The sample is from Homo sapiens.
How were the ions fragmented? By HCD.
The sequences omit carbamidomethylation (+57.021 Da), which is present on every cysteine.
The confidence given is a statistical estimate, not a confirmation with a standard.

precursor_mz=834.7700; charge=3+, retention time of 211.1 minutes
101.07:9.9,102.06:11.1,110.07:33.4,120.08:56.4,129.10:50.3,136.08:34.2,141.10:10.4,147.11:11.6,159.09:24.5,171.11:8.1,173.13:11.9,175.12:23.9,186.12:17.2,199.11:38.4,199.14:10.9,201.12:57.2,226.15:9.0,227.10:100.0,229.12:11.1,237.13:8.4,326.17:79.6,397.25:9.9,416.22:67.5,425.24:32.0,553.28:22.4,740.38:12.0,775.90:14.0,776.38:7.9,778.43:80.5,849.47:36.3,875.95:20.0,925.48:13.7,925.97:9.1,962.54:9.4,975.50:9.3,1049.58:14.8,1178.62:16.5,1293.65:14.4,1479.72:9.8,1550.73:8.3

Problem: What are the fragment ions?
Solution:
175.12,y1+ +R
416.22,y4+ +PGS
553.28,y5+ +H
778.43,y7+ +PK
849.47,y8+ +A
425.24,y8++
962.54,y9+ +L
1049.58,y10+ +S
1178.62,y11+ +E
1293.65,y12+ +D
1479.72,y13+ +W
740.38,y13++
775.90,y14++ +A
875.95,y16++ +SL
925.48,y17++ +V
229.12,b2+ +DI
326.17,b3+ +P
975.50,b18++
201.12,a2+
199.11,int(PE-CO)
199.14,int(VV)
226.15,int(PK)
227.10,int(PE)
102.06,imm. E
110.07,imm. H
159.09,imm. W

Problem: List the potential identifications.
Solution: DIPEVVVSLAWDESLAPKHPGSR
P(correct): 99%
Other contenders: none close